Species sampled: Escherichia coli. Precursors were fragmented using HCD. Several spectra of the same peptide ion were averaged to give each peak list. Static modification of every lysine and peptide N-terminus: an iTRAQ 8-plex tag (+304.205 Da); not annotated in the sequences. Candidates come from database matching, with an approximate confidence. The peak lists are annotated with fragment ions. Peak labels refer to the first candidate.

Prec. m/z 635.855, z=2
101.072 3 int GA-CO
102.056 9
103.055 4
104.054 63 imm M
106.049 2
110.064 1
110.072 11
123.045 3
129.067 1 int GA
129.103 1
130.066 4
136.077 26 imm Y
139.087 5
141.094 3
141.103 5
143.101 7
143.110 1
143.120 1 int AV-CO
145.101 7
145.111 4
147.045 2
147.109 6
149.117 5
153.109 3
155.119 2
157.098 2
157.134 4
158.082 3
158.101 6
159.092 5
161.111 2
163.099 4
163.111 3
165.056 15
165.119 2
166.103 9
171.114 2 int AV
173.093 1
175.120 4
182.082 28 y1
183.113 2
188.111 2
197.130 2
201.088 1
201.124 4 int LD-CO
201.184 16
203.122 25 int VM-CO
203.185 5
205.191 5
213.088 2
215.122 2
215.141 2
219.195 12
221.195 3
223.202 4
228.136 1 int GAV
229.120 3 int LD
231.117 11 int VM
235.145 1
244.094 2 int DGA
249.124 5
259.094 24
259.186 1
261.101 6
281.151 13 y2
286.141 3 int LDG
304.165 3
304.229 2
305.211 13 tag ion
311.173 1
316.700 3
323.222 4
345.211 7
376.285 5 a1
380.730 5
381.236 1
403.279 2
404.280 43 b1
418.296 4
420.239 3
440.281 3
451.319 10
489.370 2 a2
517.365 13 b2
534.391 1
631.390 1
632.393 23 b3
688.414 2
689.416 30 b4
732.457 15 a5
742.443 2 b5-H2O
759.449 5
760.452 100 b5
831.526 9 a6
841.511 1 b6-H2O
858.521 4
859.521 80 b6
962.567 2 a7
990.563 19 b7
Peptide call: VLDGAVMVY - confident, 99%
Theoretical neutral mass: 1269.6946 Da | Matched intensity: 64% | Backbone bonds with an ion: 8 of 8 | Protein: Elongation factor G (fusA, P0A6M8) | Position in protein: 105-113 | Organism: Escherichia coli